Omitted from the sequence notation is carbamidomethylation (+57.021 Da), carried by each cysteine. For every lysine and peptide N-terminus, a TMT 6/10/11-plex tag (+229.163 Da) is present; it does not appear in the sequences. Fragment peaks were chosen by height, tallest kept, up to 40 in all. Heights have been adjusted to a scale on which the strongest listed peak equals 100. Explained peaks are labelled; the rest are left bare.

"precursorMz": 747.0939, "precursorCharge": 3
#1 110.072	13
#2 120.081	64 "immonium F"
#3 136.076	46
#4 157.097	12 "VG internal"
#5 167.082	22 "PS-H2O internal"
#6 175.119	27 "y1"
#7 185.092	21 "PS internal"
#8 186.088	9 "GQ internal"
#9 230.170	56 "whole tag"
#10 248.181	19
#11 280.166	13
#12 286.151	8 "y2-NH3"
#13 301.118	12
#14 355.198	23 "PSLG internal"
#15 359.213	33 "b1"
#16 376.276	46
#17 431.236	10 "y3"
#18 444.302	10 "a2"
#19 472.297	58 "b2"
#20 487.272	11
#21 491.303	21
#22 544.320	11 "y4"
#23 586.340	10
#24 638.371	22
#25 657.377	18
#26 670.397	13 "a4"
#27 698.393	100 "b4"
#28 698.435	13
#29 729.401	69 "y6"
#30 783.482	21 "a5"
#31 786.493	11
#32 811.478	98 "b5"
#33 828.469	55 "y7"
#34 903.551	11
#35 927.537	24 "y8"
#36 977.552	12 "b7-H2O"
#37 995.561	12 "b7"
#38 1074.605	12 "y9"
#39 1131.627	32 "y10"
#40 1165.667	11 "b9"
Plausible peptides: {"EIPEIPSLGFVVGQLQQR": "99%"}
PTMs: only the fixed ones; Error: +1.1 ppm; Order not shown by the fragments: P3-E4, P6-S7, G13-Q14

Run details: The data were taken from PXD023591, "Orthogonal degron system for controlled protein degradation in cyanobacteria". Material from Synechococcus elongatus PCC 7942 = FACHB-805 was analysed. For digestion, trypsin was used.